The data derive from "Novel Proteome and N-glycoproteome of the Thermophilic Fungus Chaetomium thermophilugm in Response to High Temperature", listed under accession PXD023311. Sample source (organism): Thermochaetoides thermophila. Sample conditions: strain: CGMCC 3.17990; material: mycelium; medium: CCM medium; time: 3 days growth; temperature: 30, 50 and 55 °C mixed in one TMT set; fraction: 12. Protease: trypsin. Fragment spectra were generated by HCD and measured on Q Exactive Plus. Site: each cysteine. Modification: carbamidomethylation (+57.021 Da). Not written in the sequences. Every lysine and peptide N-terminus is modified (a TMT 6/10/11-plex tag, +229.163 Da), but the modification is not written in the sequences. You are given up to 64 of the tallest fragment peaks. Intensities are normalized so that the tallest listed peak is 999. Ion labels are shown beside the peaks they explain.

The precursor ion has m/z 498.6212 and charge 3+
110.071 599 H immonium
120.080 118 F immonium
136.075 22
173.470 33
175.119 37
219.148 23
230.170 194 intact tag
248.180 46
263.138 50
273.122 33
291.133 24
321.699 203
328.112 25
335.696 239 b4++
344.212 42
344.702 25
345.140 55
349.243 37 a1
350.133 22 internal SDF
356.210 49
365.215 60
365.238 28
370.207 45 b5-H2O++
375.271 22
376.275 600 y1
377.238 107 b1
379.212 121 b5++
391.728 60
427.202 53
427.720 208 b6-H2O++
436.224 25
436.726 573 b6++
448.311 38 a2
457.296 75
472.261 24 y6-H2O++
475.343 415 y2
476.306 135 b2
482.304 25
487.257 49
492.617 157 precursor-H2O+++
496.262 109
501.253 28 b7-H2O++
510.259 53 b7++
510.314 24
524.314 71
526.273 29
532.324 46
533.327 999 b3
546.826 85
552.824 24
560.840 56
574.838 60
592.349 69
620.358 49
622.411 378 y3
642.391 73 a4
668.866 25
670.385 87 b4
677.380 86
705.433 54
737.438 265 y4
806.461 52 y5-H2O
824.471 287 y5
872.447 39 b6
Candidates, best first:
1. FVGHSDFVK: very high, 99%
Calculated mass: 1492.8444 Da
Intensity explained: 76%
Bonds covered: 8 of 8
Observed mass: 1492.842 Da
Order not fixed by the main ion series: none